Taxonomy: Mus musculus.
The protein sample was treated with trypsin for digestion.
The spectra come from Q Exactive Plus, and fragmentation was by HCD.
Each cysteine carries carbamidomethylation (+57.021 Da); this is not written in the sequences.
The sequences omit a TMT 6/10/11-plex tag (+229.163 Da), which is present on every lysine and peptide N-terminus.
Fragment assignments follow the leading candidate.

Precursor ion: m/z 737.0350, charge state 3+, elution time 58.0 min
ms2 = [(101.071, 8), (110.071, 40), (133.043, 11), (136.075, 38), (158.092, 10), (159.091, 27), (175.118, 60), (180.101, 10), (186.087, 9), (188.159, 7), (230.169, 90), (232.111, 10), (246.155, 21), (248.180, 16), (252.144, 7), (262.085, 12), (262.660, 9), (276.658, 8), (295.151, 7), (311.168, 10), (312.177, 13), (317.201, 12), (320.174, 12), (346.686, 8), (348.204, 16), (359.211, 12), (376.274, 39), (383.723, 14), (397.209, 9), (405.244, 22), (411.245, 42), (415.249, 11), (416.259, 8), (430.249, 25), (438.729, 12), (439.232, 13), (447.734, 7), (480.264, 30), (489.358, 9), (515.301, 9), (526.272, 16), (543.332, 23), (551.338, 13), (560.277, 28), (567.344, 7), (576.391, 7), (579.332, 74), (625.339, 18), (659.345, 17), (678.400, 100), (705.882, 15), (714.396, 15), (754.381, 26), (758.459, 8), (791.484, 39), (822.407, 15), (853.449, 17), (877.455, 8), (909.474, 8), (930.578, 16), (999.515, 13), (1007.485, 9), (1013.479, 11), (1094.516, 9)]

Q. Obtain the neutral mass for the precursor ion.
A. Subtract 1.00728 from the m/z and multiply the result by 3: 2208.083 Da.

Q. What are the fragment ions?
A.
110.071 immonium H
133.043 immonium C(cam)
136.075 immonium Y
158.092 y1-NH3
175.118 y1
230.169 cleaved tag
262.085 M[+15.9949]N internal
295.151 y2-NH3
312.177 y2
317.201 b1
411.245 y3
480.264 b2
526.272 y4
551.338 a3
579.332 b3
625.339 y5
678.400 b4
754.381 y6
791.484 b5
853.449 y7
1013.479 y8

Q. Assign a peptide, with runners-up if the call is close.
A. SYVVIM[+15.9949]NGSCVEVDVHR
ID confidence: confident, 99%

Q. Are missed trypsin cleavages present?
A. Missed cleavages: none.

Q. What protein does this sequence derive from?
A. Acetyl-CoA carboxylase 1 (Acaca, Q5SWU9), residues 691 to 707.